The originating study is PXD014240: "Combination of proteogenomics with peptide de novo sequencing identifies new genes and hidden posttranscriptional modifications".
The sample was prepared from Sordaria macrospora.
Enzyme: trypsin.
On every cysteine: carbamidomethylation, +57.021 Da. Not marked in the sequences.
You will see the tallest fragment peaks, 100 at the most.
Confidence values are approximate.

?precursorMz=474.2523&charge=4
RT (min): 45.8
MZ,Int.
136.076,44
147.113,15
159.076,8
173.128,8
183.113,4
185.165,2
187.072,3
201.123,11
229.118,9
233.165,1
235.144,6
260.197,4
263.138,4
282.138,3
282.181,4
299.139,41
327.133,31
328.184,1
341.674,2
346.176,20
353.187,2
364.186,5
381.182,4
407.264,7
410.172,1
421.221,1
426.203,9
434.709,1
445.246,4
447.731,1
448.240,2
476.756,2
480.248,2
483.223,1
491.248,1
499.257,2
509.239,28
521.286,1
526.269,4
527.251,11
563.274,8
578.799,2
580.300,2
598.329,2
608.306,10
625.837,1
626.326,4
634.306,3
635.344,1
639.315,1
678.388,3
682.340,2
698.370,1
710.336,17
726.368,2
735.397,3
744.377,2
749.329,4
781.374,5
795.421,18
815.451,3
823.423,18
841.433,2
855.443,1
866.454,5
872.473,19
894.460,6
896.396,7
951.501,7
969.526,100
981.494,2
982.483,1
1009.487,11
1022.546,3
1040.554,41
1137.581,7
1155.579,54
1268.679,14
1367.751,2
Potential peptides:
* YYVTVIDAPGHRDFIK: very high
Monoisotopic mass: 1892.9785 Da; Intensity explained: 79%; Bonds covered: 13 of 15; From protein: Elongation factor 1-alpha (TEF, Q09069); Position in protein: 86-101; Taxon: Sordaria macrospora; Precursor neutral mass: 1892.980 Da; Stretches of unproven order: R12-D13
Fragment matches:
m/z 136.076: immonium Y
m/z 147.113: y1
m/z 159.076: internal DA-CO
m/z 173.128: internal VT-CO
m/z 183.113: internal VT-H2O
m/z 187.072: internal DA
m/z 201.123: internal VT
m/z 229.118: internal ID
m/z 235.144: internal YV-CO
m/z 260.197: y2
m/z 263.138: internal YV
m/z 299.139: a2
m/z 327.133: b2
m/z 328.184: internal VID
m/z 346.176: internal YVT-H2O
m/z 364.186: internal YVT
m/z 407.264: y3
m/z 426.203: b3
m/z 448.240: internal PGHR
m/z 476.756: y8-NH3^2+
m/z 499.257: a4
m/z 509.239: b4-H2O
m/z 527.251: b4
m/z 608.306: b5-H2O
m/z 625.837: y11-H2O^2+
m/z 626.326: b5
m/z 678.388: y5
m/z 710.336: internal PGHRDF
m/z 744.377: b13^2+
m/z 815.451: y6
m/z 855.443: y7-NH3
m/z 872.473: y7
m/z 951.501: y8-H2O
m/z 969.526: y8
m/z 1022.546: y9-H2O
m/z 1040.554: y9
m/z 1137.581: y10-H2O
m/z 1155.579: y10
m/z 1268.679: y11
m/z 1367.751: y12